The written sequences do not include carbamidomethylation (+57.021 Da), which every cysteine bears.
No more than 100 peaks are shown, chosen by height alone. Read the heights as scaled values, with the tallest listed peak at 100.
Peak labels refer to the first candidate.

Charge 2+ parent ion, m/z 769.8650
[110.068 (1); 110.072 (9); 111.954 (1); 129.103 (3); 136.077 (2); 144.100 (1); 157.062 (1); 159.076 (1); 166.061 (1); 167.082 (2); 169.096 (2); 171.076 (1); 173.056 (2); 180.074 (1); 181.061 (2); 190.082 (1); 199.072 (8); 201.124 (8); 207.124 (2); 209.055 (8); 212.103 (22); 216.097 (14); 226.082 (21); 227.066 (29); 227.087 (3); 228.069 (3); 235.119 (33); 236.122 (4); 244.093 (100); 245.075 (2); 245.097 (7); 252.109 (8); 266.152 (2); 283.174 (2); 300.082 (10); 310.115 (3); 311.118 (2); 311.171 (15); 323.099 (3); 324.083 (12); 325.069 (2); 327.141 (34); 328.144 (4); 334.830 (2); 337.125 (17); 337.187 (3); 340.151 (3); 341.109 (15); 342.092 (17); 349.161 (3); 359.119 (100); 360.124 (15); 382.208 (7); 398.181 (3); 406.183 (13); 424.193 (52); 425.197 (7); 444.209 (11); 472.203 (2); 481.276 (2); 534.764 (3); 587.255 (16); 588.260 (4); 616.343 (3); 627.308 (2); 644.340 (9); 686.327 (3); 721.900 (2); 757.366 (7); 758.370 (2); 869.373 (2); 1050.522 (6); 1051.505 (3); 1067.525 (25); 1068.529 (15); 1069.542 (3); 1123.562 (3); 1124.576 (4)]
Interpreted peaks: 190.082 y_2 | 327.141 y_3 | 424.193 y_4 | 587.255 y_5 | 686.327 y_6 | 757.366 y_7 | 1067.525 y_10 | 244.093 b_2 | 359.119 b_3 | 472.203 b_4 | 173.056 y_2-NH3 | 310.115 y_3-NH3 | 406.183 y_4-H2O | 226.082 b_2-H2O | 227.066 b_2-NH3 | 341.109 b_3-H2O | 342.092 b_3-NH3 | 216.097 a_2 | 444.209 a_4 | 207.124 int PH-CO | 212.103 int PN | 235.119 int PH | 245.075 int ED | 252.109 int HN | 311.171 int PNV | 349.161 int PHN | 382.208 int PNVA | 398.181 int YPH | 481.276 int PNVAV | 644.340 int PNVAVY | 110.072 imm. H | 136.077 imm. Y | 227.087 b_2-H2O 13C | 228.069 b_2-NH3 13C | 236.122 int PH 13C | 245.097 b_2 13C | 328.144 y_3 13C | 360.124 b_3 13C | 425.197 y_4 13C | 588.260 y_5 13C | 758.370 y_7 13C | 1068.529 y_10 13C
Suggested sequence: NEDIPNVAVYPHNG 0.99
Modified residues: none; Formula: C67H99N19O23; Theoretical neutral mass: 1537.7161 Da; Precursor error: -0.4 ppm; Explained intensity: 83%; Bonds covered: 9 of 13; Species: Homo sapiens; Neutral mass: 1537.715 Da; Order taken from the database: N1-E2, P5-V7, N13-G14

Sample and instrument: In terms of species, the sample is from Homo sapiens. MS/MS fragmentation: HCD.